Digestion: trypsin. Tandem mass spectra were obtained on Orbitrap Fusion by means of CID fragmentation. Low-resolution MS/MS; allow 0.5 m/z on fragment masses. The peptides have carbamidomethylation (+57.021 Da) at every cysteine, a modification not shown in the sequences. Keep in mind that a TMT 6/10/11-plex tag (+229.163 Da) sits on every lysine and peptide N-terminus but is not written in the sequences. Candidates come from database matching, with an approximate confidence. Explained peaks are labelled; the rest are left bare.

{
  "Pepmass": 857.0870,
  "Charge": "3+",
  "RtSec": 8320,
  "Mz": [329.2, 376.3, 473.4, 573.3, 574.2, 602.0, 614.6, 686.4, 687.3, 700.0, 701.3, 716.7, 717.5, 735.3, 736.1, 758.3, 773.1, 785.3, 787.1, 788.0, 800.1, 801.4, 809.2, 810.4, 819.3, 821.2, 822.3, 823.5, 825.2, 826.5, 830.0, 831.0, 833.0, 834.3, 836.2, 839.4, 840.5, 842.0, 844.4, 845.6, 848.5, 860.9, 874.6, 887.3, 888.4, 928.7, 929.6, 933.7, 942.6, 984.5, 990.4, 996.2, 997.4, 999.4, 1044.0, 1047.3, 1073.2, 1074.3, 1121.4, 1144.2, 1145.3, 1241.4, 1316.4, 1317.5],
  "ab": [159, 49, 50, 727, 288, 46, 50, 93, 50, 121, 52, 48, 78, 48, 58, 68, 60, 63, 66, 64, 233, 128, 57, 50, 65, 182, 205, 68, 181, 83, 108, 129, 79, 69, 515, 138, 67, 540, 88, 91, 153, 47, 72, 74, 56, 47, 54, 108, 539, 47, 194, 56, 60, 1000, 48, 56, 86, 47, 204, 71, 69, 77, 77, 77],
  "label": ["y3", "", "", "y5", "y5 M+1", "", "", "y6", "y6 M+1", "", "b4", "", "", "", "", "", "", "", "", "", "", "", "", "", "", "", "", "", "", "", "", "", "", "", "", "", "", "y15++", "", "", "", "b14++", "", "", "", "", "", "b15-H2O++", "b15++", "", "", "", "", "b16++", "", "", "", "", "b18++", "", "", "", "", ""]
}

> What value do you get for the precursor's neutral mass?
2568.239 Da, where the mass equals 3 times (m/z − 1.00728).

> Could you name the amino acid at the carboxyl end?
That is arginine (R).

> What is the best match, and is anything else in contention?
ELNDVSGEATAQEM(+15.99)YLPFPGR
Conf.: 0.99
Could also be: none in contention